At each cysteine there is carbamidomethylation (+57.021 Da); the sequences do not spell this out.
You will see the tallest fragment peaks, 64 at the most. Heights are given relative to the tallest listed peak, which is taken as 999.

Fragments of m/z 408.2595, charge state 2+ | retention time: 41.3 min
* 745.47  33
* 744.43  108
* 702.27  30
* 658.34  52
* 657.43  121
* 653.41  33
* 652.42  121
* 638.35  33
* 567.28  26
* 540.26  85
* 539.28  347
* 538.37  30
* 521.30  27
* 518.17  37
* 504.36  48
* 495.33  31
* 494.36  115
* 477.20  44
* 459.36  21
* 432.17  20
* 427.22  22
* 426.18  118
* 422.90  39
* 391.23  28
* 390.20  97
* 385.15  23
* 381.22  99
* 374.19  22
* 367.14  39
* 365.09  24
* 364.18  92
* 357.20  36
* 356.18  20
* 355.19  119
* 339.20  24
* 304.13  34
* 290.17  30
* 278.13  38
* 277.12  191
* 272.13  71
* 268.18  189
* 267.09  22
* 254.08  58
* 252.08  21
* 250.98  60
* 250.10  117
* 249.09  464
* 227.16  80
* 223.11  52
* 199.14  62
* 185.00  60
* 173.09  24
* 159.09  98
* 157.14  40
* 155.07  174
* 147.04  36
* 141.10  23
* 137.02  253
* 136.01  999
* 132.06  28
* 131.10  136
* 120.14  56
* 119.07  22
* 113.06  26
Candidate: YLLASLK[Label:13C(6)15N(2)]
Probability correct: 99%
Mods: a heavy SILAC label on K7 | Mass error: +0.1 ppm | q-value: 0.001 | Source protein: 26S proteasome regulatory subunit RPN9 (RPN9, Q04062) | Taxon: Saccharomyces cerevisiae | Measured neutral mass: 814.504 Da | Residues the ladder does not order: none
Matched peaks: 155.07 y(1), 249.09 a(2), 268.18 y(2), 277.12 b(2), 355.19 y(3), 356.18 y(3) iso1, 390.20 b(3), 391.23 b(3) iso1, 426.18 y(4), 427.22 y(4) iso1, 521.30 y(5)-H2O, 539.28 y(5), 540.26 y(5) iso1, 652.42 y(6), 653.41 y(6) iso1

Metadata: The sample was sourced from Saccharomyces cerevisiae. Experimental condition: material: chromatin fraction. Protease: trypsin. Fragmentation was carried out by HCD, with Orbitrap Fusion as the instrument. MS2 resolution: low (0.5 m/z tolerance).